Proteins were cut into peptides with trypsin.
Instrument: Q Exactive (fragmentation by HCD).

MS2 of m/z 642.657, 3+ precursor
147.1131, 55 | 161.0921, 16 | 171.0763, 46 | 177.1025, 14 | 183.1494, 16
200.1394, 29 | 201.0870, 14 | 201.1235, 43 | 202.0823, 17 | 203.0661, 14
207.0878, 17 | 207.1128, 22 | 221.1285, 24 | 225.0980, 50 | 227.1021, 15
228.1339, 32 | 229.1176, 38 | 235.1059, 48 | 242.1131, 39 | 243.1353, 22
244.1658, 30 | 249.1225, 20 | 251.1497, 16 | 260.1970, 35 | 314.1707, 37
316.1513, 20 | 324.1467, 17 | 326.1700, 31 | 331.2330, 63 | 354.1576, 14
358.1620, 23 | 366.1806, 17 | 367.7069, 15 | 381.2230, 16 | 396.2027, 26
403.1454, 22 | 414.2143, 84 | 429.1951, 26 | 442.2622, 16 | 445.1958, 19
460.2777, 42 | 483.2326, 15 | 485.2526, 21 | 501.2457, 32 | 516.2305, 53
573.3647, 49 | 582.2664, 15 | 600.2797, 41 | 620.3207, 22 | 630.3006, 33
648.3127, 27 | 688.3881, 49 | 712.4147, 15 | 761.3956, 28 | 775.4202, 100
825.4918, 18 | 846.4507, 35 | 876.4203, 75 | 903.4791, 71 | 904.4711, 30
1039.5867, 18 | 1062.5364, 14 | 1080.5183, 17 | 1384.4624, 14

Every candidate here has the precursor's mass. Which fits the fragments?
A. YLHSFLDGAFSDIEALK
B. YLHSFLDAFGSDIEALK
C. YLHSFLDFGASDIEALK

Pick C, YLHSFLDFGASDIEALK. Count of matched b and y ions: 12 for A, 12 for B and 15 for C.

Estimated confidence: 99%
Fragment annotation:
ion	m/z
y1	147.1131
int(EA)	201.0870
int(LD-CO)	201.1235
int(SD)	203.0661
int(HS-H2O)	207.0878
int(SF-CO)	207.1128
int(HS)	225.0980
int(LD)	229.1176
int(SF)	235.1059
int(IE)	243.1353
int(LH)	251.1497
y2	260.1970
int(IEA)	314.1707
int(SDI)	316.1513
y3	331.2330
int(DIE)	358.1620
b3-H2O	396.2027
b3	414.2143
int(DIEA)	429.1951
y4-H2O	442.2622
int(SDIE)	445.1958
y4	460.2777
b4-H2O	483.2326
int(LHSF)	485.2526
b4	501.2457
y5	573.3647
a5	620.3207
b5-H2O	630.3006
b5	648.3127
y6	688.3881
b6	761.3956
y7	775.4202
y8	846.4507
b7	876.4203
y9	903.4791
b9	1080.5183